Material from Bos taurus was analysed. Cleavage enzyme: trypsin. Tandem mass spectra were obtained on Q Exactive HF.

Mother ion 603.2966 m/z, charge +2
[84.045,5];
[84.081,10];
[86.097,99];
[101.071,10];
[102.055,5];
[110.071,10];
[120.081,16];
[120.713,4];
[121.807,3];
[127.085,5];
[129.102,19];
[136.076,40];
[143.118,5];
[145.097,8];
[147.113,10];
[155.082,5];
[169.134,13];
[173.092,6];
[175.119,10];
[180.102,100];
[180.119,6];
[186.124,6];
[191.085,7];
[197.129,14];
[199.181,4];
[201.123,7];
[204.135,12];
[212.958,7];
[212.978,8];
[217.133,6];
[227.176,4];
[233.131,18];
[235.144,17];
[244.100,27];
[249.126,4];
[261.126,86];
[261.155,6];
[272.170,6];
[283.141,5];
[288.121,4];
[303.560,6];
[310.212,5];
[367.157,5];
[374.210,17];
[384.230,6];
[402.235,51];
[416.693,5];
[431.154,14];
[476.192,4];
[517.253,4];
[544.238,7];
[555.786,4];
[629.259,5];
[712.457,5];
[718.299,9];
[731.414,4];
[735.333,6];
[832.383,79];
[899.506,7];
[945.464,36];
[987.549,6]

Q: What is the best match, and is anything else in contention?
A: IM[Oxidation]LPW[Dioxidation]DPTGK (strong, 90%)

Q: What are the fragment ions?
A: 84.081 imm. K-17 | 86.097 imm. L/I | 129.102 y1-18 | 147.113 y1 | 186.124 y2-18 | 197.129 b2-64 | 204.135 y2 | 233.131 a2 | 261.126 b2 | 310.212 b3-64 | 374.210 b3 | 384.230 y4-18 | 402.235 y4 | 416.693 y7^2 | 431.154 int. PW[Dioxidation]D | 517.253 y5 | 544.238 int. LPW[Dioxidation]D | 629.259 int. PW[Dioxidation]DPT | 718.299 y6-17 | 735.333 y6 | 832.383 y7 | 945.464 y8

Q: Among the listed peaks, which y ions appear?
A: y1, y2, y4, y5, y6, y7 and y8.